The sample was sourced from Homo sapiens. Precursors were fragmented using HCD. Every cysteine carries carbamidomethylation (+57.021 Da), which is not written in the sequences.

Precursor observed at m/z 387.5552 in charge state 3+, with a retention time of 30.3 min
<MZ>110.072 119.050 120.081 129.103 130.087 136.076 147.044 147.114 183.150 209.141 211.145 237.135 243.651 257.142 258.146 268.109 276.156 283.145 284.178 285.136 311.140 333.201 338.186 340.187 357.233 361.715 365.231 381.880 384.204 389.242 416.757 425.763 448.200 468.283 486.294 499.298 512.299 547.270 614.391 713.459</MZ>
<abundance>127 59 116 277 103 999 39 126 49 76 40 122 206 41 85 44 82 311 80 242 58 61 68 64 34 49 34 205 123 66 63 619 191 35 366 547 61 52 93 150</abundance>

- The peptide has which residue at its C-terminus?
  Lysine (K).

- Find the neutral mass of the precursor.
  First m/z − 1.00728, then × 3: 1159.644 Da.

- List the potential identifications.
  1. YFHVKPLEK: firm

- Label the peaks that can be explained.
  110.072 imm. H
120.081 imm. F
129.103 y1-H2O
130.087 y1-NH3
136.076 imm. Y
147.114 y1
183.150 internal PL-CO
209.141 internal HV-CO
211.145 internal PL
237.135 internal HV
243.651 y4^2
257.142 internal FH-CO
258.146 y2-H2O
276.156 y2
283.145 a2
284.178 y7^3
285.136 internal FH
311.140 b2
333.201 y8^3
338.186 b5^2
340.187 internal PLE
357.233 y6^2
365.231 internal HVK
381.880 prec-NH3^3
384.204 internal FHV
389.242 y3
416.757 y7-H2O^2
425.763 y7^2
448.200 b3
468.283 y4-H2O
486.294 y4
499.298 y8^2
512.299 internal FHVK
547.270 b4
614.391 y5
713.459 y6